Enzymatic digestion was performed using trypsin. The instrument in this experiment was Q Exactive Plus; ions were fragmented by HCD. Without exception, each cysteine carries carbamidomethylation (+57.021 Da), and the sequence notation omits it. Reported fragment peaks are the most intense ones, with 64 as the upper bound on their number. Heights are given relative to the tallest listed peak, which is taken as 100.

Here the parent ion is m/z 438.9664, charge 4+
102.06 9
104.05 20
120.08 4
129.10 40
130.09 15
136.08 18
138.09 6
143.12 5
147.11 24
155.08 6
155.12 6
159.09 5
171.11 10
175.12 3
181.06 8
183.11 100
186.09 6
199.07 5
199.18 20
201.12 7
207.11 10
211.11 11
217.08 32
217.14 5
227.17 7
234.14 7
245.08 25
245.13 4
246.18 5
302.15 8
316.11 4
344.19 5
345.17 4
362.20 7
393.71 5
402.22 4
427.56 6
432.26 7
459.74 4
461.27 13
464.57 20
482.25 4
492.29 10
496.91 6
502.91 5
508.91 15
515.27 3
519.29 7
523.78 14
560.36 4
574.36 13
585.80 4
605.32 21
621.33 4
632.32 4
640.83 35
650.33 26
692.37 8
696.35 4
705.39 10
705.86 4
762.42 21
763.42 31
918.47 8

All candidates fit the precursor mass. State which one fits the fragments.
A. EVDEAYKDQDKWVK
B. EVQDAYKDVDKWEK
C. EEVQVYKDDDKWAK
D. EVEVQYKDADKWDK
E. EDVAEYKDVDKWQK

EVDEAYKDQDKWVK, option A. b and y ions matched: 12 for A, 2 for B, 1 for C, 2 for D and 8 for E.

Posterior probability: 0.99
Assignments:
a1 102.06
y1-H2O 129.10
y1-NH3 130.09
immonium Y 136.08
y1 147.11
immonium W 159.09
a2 201.12
b2-H2O 211.11
y2 246.18
DEA internal 316.11
y6-NH3++ 393.71
y6++ 402.22
y10+++ 427.56
y3 432.26
y7++ 459.74
y12+++ 508.91
y8-NH3++ 515.27
y8++ 523.78
y4 560.36
y9++ 605.32
y10-NH3++ 632.32
y10++ 640.83
y11-H2O++ 696.35
y7 918.47